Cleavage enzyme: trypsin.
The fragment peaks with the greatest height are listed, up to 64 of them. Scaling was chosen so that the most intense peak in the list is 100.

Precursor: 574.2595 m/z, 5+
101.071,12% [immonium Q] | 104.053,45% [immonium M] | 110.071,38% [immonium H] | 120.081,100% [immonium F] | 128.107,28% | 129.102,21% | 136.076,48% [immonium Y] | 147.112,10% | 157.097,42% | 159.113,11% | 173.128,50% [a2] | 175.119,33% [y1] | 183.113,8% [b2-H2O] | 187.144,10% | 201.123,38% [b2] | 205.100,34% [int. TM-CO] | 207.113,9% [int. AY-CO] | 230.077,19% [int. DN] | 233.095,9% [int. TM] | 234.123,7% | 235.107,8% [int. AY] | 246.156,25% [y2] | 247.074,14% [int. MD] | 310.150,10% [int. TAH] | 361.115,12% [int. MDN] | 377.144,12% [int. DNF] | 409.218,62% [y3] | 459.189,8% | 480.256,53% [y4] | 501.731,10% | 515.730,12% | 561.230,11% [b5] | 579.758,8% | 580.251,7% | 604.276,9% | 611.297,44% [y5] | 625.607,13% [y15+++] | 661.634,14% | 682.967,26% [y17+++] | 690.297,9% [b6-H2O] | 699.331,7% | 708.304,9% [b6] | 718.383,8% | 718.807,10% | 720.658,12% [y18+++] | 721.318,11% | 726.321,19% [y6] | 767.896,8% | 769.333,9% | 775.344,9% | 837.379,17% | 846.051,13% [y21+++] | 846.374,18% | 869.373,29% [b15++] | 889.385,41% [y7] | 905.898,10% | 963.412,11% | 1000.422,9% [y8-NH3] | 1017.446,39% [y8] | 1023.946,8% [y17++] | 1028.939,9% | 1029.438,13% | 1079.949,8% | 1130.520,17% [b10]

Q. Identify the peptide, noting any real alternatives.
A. VTMDNFLTAHHEM[Oxidation]GHIQYDMAYAR
Reliability: 0.95

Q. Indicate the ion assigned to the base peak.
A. m/z: 120.081 | Ion: immonium F | Description: the immonium ion of phenylalanine

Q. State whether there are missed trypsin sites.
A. Zero.

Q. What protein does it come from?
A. Angiotensin-converting enzyme 2 (Ace2, Q8R0I0), residues 364 to 387.

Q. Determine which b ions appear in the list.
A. b2, b5, b6, b10 and b15.